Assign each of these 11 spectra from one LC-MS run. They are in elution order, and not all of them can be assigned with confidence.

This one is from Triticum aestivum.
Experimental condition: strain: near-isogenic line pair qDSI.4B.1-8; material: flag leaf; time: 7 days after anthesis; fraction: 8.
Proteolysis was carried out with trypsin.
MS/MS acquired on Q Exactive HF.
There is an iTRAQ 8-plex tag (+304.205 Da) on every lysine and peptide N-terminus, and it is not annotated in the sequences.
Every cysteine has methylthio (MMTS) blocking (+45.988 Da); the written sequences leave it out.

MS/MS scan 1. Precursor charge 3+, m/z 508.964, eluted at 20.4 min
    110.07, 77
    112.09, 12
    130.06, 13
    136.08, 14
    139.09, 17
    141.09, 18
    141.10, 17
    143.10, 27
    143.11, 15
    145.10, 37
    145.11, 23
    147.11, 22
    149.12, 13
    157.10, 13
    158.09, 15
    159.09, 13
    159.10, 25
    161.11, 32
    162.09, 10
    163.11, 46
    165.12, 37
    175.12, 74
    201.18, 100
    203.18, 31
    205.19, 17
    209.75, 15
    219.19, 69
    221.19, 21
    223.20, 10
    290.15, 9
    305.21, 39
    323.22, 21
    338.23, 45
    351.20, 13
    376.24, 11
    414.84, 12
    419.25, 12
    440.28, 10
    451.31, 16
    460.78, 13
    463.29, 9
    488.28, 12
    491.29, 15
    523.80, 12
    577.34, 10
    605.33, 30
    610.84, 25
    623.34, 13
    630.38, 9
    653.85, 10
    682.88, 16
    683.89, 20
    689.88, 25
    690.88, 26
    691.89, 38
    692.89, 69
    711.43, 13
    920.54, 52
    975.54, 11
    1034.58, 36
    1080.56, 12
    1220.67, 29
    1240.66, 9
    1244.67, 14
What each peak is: none
Suggested sequence: no peptide assigned

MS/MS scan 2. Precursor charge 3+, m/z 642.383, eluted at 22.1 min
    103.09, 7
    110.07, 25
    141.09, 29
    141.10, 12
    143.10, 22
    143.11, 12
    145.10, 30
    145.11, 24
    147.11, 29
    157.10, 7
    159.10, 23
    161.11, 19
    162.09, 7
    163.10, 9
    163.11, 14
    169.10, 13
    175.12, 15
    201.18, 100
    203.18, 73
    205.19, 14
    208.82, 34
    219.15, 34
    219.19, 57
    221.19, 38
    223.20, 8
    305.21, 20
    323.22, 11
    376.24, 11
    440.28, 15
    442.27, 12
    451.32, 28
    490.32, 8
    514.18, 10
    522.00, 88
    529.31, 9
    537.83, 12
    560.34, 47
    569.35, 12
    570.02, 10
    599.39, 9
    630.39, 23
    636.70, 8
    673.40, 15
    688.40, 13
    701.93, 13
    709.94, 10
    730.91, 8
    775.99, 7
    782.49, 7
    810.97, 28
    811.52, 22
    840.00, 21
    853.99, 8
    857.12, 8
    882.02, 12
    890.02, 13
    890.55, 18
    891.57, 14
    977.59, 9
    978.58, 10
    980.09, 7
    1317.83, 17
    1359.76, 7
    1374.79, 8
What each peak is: none
Suggested sequence: none found

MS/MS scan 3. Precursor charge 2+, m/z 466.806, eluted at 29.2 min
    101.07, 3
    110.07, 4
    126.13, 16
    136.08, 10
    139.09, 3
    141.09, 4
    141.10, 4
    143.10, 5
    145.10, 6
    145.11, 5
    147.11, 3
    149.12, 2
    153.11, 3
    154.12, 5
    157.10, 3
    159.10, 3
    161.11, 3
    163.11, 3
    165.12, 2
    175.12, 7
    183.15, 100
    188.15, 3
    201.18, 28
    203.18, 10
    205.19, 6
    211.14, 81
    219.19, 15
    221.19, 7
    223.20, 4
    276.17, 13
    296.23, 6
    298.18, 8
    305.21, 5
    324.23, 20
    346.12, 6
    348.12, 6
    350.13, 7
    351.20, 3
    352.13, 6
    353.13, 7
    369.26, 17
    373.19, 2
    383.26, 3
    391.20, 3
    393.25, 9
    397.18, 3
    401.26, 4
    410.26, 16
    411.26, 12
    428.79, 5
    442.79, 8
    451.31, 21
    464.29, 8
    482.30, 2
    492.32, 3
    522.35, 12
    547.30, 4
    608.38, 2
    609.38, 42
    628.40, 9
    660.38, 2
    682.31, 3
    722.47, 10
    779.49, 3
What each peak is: none
Suggested sequence: unknown

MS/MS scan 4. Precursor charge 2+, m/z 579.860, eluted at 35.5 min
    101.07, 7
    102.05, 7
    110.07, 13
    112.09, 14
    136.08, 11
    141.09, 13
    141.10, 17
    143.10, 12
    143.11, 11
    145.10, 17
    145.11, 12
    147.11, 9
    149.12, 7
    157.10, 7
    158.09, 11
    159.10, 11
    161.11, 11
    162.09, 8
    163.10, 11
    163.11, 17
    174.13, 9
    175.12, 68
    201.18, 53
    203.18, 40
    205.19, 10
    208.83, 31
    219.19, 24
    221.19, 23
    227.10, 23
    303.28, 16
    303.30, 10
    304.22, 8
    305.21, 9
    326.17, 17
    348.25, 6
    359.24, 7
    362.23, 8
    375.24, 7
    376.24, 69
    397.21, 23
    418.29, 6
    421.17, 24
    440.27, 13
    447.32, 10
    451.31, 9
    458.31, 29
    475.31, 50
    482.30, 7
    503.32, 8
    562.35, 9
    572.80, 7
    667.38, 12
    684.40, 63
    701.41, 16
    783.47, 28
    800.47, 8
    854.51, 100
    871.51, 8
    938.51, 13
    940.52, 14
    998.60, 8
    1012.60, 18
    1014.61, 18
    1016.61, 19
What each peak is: 175.12 y1 +R, 359.24 y3 +LA, 458.31 y4 +V, 684.40 y6 +PE, 418.29 b1 +L, 475.31 b2 +G, 701.41 b4 +PE, 800.47 b5 +V, 158.09 y1-NH3, 667.38 y6-NH3, 447.32 a2, 326.17 int PEV, 102.05 immonium E, 112.09 immonium R-NH3
Suggested sequence: LGPEVLAR [0.30]; alternatively LGEPVLAR [0.05]; alternatively none of these [0.65]

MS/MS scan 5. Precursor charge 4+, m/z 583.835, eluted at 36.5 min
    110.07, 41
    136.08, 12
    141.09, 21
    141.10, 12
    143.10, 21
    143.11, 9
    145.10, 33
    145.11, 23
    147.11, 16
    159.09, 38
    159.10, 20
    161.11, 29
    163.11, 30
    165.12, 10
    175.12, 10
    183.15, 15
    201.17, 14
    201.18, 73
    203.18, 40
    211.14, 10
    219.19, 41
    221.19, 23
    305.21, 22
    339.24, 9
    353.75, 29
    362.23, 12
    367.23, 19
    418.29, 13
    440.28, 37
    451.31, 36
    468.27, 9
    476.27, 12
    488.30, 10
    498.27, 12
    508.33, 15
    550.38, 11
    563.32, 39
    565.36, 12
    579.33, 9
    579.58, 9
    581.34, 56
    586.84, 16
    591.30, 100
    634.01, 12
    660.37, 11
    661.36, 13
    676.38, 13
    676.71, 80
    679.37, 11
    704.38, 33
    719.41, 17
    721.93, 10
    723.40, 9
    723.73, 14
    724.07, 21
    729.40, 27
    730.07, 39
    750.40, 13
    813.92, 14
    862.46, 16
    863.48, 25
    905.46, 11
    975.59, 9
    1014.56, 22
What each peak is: none
Suggested sequence: no peptide assigned

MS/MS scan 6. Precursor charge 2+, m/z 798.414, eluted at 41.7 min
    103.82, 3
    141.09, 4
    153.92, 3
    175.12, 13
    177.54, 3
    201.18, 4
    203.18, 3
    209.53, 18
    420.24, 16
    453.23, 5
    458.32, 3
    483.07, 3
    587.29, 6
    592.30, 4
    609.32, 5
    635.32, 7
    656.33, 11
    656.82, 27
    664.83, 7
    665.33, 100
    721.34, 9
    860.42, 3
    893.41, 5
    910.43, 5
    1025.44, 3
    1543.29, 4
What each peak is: none
Suggested sequence: no peptide assigned

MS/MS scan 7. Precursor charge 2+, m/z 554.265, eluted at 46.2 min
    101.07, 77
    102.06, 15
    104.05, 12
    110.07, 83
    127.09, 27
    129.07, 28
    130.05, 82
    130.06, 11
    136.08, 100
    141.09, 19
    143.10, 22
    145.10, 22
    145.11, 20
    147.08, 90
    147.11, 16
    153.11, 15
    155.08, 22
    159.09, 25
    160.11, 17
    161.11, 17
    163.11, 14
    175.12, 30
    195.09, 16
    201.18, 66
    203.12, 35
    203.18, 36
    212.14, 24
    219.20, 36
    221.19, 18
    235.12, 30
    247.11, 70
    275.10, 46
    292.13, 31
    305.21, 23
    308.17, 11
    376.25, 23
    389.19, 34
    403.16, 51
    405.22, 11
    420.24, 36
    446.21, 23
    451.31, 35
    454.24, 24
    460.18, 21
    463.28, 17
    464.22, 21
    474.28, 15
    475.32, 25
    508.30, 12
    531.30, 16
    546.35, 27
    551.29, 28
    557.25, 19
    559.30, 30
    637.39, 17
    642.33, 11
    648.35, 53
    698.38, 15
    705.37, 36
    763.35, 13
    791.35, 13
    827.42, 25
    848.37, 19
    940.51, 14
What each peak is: none
Suggested sequence: unknown

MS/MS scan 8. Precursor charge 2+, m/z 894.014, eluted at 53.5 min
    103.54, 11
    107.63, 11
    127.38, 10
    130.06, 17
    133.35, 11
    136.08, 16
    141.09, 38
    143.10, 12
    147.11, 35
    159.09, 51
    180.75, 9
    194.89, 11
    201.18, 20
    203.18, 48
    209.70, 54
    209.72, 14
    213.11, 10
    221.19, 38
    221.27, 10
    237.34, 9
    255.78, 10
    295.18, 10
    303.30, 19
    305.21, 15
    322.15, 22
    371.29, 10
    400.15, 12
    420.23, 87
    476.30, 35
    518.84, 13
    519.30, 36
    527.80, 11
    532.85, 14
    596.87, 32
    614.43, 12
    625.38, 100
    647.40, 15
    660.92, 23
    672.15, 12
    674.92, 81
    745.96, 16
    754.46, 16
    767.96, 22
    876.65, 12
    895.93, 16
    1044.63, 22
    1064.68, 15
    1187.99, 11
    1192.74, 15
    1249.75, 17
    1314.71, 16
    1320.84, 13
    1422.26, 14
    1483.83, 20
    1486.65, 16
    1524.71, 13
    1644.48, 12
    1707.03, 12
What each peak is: none
Suggested sequence: no confident match

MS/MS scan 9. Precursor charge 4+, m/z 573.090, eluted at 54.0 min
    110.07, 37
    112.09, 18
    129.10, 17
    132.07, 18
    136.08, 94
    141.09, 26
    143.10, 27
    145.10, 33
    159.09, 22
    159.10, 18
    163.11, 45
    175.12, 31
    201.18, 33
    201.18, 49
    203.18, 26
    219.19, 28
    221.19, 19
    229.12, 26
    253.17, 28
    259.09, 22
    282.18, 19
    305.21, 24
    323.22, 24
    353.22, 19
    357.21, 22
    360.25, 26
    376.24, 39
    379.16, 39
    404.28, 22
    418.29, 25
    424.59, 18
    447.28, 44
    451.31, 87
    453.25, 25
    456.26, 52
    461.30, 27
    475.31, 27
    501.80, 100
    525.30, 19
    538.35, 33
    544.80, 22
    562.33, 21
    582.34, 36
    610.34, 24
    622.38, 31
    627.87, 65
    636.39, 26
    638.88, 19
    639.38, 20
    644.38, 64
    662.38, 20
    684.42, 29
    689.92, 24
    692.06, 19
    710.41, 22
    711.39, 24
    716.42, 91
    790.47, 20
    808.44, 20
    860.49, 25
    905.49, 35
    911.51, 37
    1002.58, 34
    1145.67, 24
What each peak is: none
Suggested sequence: none found

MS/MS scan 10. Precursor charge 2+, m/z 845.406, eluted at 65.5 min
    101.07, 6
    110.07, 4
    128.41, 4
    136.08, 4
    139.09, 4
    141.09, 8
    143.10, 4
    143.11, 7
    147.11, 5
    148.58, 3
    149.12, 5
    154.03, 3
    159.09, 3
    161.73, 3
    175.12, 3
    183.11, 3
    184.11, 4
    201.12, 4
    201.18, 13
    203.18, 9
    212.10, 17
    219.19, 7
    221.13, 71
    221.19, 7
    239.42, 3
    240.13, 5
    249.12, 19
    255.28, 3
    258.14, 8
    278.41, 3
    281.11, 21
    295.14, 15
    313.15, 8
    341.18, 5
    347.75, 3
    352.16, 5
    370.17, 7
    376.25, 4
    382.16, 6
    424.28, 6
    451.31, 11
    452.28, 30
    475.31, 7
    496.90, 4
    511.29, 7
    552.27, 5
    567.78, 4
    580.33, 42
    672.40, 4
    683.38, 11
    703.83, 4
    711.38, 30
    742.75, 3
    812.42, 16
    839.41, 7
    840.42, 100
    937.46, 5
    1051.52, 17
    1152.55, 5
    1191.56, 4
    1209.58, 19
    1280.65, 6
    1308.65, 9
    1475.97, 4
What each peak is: none
Suggested sequence: none found

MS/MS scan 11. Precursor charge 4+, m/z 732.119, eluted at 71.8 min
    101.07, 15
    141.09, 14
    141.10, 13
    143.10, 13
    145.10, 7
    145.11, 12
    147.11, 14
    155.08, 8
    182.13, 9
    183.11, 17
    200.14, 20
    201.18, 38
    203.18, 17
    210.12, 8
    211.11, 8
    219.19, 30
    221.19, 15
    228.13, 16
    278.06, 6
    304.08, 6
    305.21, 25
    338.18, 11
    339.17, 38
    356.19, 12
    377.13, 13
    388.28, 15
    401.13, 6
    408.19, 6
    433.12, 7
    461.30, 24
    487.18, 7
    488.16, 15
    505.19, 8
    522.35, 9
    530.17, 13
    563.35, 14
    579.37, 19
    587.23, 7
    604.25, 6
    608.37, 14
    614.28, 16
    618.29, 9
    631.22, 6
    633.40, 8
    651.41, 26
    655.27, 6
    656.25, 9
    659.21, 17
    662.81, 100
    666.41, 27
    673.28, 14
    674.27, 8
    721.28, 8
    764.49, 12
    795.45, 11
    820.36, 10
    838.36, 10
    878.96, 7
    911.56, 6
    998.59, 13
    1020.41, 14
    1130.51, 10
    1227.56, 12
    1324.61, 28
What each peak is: none
Suggested sequence: no peptide assigned